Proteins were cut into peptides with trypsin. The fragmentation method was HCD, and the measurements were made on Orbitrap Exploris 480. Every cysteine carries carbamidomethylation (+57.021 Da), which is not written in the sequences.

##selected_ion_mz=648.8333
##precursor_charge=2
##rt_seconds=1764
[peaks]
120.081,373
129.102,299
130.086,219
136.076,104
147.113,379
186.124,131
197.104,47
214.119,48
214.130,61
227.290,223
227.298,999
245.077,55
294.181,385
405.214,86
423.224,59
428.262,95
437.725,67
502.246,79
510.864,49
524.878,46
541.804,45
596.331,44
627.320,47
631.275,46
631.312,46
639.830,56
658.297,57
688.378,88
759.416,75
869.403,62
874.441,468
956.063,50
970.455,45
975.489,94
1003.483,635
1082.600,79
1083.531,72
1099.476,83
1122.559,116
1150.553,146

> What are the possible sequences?
GRLTPYADEFK
Assignment confidence: 99%
Other candidates: none

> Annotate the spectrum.
y1	147.113
y2	294.181
y3	423.224
y7	869.403
y8	970.455
y9	1083.531
b2	214.130
b4	428.262
b6	688.378
b7	759.416
b8	874.441
b8(2+)	437.725
b9	1003.483
b9(2+)	502.246
b10	1150.553
y1-H2O	129.102
y1-NH3	130.086
y3-H2O	405.214
b2-NH3	197.104
a9	975.489
a10	1122.559
precursor-H2O(2+)	639.830
internal DE	245.077
immonium F	120.081
immonium Y	136.076

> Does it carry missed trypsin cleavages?
Missed cleavage count: 1; located after R2.